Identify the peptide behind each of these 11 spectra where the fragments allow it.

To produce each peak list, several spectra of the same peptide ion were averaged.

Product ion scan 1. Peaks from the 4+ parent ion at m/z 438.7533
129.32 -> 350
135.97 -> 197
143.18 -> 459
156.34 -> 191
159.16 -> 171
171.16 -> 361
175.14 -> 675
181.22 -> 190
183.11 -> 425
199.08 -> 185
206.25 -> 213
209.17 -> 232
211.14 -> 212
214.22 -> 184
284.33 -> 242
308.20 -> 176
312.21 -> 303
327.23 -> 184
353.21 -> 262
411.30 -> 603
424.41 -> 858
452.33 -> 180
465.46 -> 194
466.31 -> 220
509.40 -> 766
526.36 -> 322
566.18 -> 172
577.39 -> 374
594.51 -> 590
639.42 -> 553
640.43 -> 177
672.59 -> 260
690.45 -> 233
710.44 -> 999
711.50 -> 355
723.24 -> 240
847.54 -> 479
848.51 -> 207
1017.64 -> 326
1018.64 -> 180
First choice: LPPTGVGIGLHALDVHR
Reliability: firm, 99%
Fragment assignments: y1+ = 175.14, a2+ = 183.11, y3++ = 206.25, b2+ = 211.14, b3+ = 308.20, y2+ = 312.21, y3+ = 411.30, y7++ = 424.41, b5+ = 466.31, y9++ = 509.40, y4+ = 526.36, y10++ = 566.18, y11++ = 594.51, y5+ = 639.42, y5+ isotope = 640.43, y13++ = 672.59, y6+ = 710.44, y6+ isotope = 711.50, y14++ = 723.24, y7+ = 847.54, y7+ isotope = 848.51, y9+ = 1017.64, y9+ isotope = 1018.64

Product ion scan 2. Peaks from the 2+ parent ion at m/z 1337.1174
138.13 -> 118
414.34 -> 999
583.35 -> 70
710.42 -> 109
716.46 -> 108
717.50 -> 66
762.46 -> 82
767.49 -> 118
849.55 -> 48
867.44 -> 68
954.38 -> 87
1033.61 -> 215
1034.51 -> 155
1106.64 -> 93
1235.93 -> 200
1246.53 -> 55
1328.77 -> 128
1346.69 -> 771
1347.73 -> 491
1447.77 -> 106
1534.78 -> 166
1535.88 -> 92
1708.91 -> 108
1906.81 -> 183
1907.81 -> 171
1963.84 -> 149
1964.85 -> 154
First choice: NAPSGPWGPTSSSTPTDETSSSQPGIK
Reliability: good, 90%
Fragment assignments: y4+ = 414.34, b7+ = 710.42, y7+ = 716.46, y7+ isotope = 717.50, b8+ = 767.49, y19++ = 954.38, y10+ = 1033.61, y25-H2O++ = 1235.93, y13+ = 1346.69, y13+ isotope = 1347.73, y14+ = 1447.77, y15+ = 1534.78, y15+ isotope = 1535.88, y17+ = 1708.91, y19+ = 1906.81, y19+ isotope = 1907.81, y20+ = 1963.84, y20+ isotope = 1964.85

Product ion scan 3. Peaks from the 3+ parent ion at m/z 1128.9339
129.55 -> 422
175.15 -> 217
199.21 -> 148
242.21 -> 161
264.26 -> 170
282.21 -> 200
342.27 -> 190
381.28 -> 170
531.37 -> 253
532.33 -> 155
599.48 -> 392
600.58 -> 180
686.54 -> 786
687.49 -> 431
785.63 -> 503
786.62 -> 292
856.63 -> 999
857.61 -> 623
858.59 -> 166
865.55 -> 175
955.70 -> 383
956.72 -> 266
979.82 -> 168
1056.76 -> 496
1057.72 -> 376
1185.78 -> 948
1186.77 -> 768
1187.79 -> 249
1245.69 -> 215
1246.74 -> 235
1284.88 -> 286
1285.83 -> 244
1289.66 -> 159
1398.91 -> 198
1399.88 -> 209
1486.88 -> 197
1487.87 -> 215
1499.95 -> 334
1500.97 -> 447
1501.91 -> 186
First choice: LKPPFPANAGLYGC(+57.02)PTTVTN(+0.98)VETVAVSPTILR
Reliability: fair, 80%
Close rivals: LKPPFPAN(+0.98)AGLYGC(+57.02)PTTVTNVETVAVSPTILR [speculative, 10%]
Too few site-determining ions to place the modification firmly.
Fragment assignments (first sequence): y1+ = 175.15, b2+ = 242.21, y5+ = 599.48, y5+ isotope = 600.58, y6+ = 686.54, y6+ isotope = 687.49, y7+ = 785.63, y7+ isotope = 786.62, y8+ = 856.63, y8+ isotope = 857.61, b8+ = 865.55, y9+ = 955.70, y9+ isotope = 956.72, y10+ = 1056.76, y10+ isotope = 1057.72, y11+ = 1185.78, y11+ isotope = 1186.77, y12+ = 1284.88, y12+ isotope = 1285.83, y13+ = 1399.88, b14+ = 1486.88, b14+ isotope = 1487.87, y14+ = 1500.97, y14+ isotope = 1501.91

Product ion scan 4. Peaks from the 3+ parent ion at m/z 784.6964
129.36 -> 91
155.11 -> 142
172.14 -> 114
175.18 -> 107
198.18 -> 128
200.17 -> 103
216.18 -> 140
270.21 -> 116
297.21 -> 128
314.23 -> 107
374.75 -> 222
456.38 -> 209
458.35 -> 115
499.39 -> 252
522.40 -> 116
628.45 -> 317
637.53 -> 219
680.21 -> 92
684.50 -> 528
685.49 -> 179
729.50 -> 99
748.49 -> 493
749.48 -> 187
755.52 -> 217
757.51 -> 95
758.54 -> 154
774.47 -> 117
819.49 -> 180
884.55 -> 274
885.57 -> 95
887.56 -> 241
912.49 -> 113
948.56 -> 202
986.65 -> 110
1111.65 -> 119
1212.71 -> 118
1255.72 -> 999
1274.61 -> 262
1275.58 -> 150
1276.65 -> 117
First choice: QAMGQFEHFTGGIEAPESLM(+15.99)R
Reliability: good, 90%
Fragment assignments: a2+ = 172.14, y1+ = 175.18, b2+ = 200.17, b3-NH3+ = 314.23, y6++ = 374.75, b5-NH3+ = 499.39, y4+ = 522.40, b12-H2O++ = 637.53, y6+ = 748.49, y6+ isotope = 749.48, b14-H2O++ = 758.54, b7-H2O+ = 774.47, y7+ = 819.49, b8-NH3+ = 912.49, y8+ = 948.56

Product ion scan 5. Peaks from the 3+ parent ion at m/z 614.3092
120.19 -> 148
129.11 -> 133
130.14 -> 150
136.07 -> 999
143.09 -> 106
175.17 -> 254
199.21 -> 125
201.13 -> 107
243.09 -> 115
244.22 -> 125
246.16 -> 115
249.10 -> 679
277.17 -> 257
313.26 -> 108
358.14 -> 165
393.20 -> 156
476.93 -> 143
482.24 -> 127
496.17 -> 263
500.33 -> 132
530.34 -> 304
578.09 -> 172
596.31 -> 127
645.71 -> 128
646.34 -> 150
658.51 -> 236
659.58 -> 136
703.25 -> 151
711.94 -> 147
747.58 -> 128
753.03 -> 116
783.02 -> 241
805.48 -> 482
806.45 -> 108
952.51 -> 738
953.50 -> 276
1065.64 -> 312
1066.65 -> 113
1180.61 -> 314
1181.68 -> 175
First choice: LYAANQDIFFQHFAR
Reliability: firm, 99%
Fragment assignments: immonium F = 120.19, immonium Y = 136.07, y1+ = 175.17, y2+ = 246.16, a2+ = 249.10, b2+ = 277.17, y3+ = 393.20, y7++ = 476.93, y4+ = 530.34, y5+ = 658.51, y11++ = 711.94, y12++ = 747.58, y13++ = 783.02, y6+ = 805.48, y6+ isotope = 806.45, y7+ = 952.51, y7+ isotope = 953.50, y8+ = 1065.64, y8+ isotope = 1066.65, y9+ = 1180.61, y9+ isotope = 1181.68

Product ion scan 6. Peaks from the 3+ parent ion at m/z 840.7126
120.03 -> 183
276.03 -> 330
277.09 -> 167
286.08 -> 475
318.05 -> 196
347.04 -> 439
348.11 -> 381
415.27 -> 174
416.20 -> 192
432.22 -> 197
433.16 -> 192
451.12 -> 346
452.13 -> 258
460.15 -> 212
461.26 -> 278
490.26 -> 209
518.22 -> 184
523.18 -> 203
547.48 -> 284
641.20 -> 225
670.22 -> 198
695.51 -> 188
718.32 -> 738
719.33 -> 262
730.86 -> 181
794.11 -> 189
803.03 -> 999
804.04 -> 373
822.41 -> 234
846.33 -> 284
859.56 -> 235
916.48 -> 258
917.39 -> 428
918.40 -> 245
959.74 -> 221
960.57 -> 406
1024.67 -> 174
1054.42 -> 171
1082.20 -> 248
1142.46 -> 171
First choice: LGDADESN(+0.98)IGSATFSHAQPSSGSGAR
Reliability: good, 85%
Close rivals: another sequence or form [speculative, 15%]
Fragment assignments: immonium F = 120.03, b3+ = 286.08, b7-H2O+ = 670.22, y14++ = 695.51, y8+ = 718.32, y8+ isotope = 719.33, y15++ = 730.86, y17++ or y25+++ = 803.03, y9+ = 846.33, y18++ = 859.56, b9+ = 916.48, y10+ = 917.39, y10+ isotope = 918.40, y20++ = 960.57, y11+ = 1054.42

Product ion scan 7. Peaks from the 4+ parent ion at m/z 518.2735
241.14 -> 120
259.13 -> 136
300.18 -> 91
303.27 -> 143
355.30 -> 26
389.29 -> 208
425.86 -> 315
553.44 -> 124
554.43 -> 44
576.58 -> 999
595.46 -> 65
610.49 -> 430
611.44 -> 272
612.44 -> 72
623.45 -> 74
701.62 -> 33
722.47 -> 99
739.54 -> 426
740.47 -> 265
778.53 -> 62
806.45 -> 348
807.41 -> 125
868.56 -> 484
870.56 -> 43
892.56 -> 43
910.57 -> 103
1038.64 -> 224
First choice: MLGVM(+15.99)EELLGLEEGHIRK
Reliability: tentative, 45%
Close rivals: M(+15.99)LGVMEELLGLEEGHIRK [tentative, 40%]
Too few site-determining ions to place the modification firmly.
Fragment assignments (first sequence): y2+ = 303.27, y4+ = 553.44, y4+ isotope = 554.43, y10++ = 576.58, y5+ = 610.49, y6+ = 739.54, y6+ isotope = 740.47, a7+ = 778.53, b7+ = 806.45, b7+ isotope = 807.41, y7+ = 868.56, y9+ = 1038.64

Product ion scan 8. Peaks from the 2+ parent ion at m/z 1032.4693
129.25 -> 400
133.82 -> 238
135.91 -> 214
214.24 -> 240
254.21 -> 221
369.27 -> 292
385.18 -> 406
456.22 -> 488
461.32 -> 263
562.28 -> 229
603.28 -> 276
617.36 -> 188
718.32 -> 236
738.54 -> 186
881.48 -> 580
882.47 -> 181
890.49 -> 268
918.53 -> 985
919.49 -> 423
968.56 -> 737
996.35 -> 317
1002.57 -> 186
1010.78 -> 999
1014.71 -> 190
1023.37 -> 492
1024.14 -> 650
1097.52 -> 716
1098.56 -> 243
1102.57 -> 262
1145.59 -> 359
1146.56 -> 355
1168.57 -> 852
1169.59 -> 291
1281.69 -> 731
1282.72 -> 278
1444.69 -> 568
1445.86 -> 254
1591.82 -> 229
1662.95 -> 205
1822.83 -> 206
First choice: QIC(+57.02)AFYLATDYTGAC(+57.02)GPR
Reliability: firm, 99%
Fragment assignments: a2+ = 214.24, y2-H2O+ = 254.21, b3-NH3+ = 385.18, b4-NH3+ = 456.22, b5-NH3+ = 603.28, y6+ = 617.36, y7+ = 718.32, y8+ = 881.48, y8+ isotope = 882.47, y17++ = 968.56, y9+ = 996.35, precursor-H2O++ = 1023.37, y10+ = 1097.52, y10+ isotope = 1098.56, y11+ = 1168.57, y11+ isotope = 1169.59, y12+ = 1281.69, y12+ isotope = 1282.72, y13+ = 1444.69, y13+ isotope = 1445.86, y14+ = 1591.82, y15+ = 1662.95, y16+ = 1822.83

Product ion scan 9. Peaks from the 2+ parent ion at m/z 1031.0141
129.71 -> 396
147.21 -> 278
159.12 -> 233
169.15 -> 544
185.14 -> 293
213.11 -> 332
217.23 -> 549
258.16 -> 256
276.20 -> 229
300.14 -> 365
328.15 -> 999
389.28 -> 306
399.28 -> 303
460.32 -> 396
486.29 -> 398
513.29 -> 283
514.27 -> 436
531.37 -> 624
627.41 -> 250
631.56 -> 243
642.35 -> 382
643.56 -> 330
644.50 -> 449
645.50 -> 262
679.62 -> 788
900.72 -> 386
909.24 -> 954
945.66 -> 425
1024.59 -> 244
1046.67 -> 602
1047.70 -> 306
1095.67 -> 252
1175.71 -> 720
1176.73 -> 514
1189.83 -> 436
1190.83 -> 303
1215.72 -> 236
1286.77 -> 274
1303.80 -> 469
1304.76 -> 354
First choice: LMPDDWQETSTLLAALEK
Reliability: firm, 99%
Fragment assignments: y1+ = 147.21, immonium W = 159.12, a2+ = 217.23, y2-H2O+ = 258.16, y2+ = 276.20, y3+ = 389.28, y4+ = 460.32, y5-H2O+ = 513.29, y5+ = 531.37, y6-NH3+ = 627.41, y6+ = 644.50, y16++ = 909.24, y9+ = 945.66, y10+ = 1046.67, y10+ isotope = 1047.70, y11+ = 1175.71, y11+ isotope = 1176.73, y12-NH3+ = 1286.77, y12+ = 1303.80, y12+ isotope = 1304.76

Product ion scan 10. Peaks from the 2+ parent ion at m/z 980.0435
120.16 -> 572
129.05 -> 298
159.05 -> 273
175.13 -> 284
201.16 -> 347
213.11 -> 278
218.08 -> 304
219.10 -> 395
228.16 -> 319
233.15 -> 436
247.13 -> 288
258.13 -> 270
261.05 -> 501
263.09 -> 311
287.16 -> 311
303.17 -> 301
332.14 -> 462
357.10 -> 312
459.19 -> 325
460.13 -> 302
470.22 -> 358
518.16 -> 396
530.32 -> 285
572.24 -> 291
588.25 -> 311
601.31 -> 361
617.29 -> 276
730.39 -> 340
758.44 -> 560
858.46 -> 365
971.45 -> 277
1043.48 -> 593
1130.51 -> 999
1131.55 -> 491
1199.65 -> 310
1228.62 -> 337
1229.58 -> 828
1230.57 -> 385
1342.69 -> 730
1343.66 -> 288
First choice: LFAADVLVSGLDGLGAEIAK
Reliability: firm, 99%
Fragment assignments: immonium F = 120.16, y1-H2O+ = 129.05, y2+ = 218.08, a2+ = 233.15, b2+ = 261.05, b3+ = 332.14, b5+ = 518.16, y6+ = 588.25, b6+ = 617.29, b7+ = 730.39, y8+ = 758.44, y11+ = 1043.48, y12+ = 1130.51, y12+ isotope = 1131.55, y13+ = 1229.58, y13+ isotope = 1230.57, y14+ = 1342.69, y14+ isotope = 1343.66

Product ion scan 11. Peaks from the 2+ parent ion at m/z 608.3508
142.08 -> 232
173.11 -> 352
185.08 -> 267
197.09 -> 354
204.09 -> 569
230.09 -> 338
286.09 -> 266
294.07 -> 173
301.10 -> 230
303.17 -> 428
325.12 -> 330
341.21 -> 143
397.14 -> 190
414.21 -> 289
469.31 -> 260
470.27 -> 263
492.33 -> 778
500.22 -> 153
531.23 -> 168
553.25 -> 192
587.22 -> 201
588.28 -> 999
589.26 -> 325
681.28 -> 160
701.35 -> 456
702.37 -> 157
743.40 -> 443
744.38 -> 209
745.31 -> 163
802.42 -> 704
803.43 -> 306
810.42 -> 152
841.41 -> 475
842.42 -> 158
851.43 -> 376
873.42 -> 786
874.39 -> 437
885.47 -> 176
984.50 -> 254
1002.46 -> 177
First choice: LTQATLGVEVGK
Reliability: firm, 99%
Fragment assignments: b2-H2O+ = 197.09, y2+ = 204.09, y3-NH3+ = 286.09, y3+ = 303.17, b3-H2O+ = 325.12, b4-NH3+ = 397.14, b4+ = 414.21, y5+ = 531.23, y6+ = 588.28, y6+ isotope = 589.26, y7+ = 701.35, y7+ isotope = 702.37, y8+ = 802.42, y8+ isotope = 803.43, y9+ = 873.42, y9+ isotope = 874.39, a9+ = 885.47, y10-NH3+ or a10+ = 984.50

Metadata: The biological source of the sample is Zea mays. Method used for fragmentation: HCD. Expect fragment mass errors of up to 0.5 m/z.